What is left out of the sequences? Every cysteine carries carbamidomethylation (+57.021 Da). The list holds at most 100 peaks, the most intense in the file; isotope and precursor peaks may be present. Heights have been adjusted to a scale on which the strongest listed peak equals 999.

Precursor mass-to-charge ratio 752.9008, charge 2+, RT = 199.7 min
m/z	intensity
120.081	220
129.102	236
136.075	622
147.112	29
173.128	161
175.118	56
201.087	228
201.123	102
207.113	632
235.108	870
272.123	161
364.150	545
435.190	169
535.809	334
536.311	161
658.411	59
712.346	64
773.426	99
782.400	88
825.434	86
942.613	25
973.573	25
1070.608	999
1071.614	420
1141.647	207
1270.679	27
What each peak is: 147.11 y1 +K, 658.41 y6, 1070.61 y10, 535.81 y10^2, 1141.65 y11 +A, 1270.68 y12 +E, 235.11 b2 +YA, 364.15 b3 +E, 435.19 b4 +A, 129.10 y1-18, 207.11 a2, 201.09 internal AE, 272.12 internal AEA, 136.08 imm Y, 536.31 y10^2 13C, 1071.61 y10 13C
Suggested sequence: YAEAPSN[+0.9840]IVEALVK
Est. probability: 85%
Runners-up: anything else, 15%
Modified residues: deamidation on N7; Monoisotopic mass: 1503.7821 Da; Mass error: +3.3 ppm; Cleavages seen: 5 of 13; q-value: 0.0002; From protein: Elongation factor G 1 (fusA, Q88QN8); Protein's organism: Pseudomonas putida; Measured neutral mass: 1503.787 Da

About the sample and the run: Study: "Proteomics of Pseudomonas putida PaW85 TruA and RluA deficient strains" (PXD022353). Sampled organism(s): Pseudomonas putida KT2440. Conditions of this sample: strain: PaW85 (KT2440 isogenic); material: whole cells; genotype: rluA deletion; medium: M9 glucose + casamino acids; time: mid-log phase. Protease for the digest: trypsin. These spectra were measured on LTQ Orbitrap XL.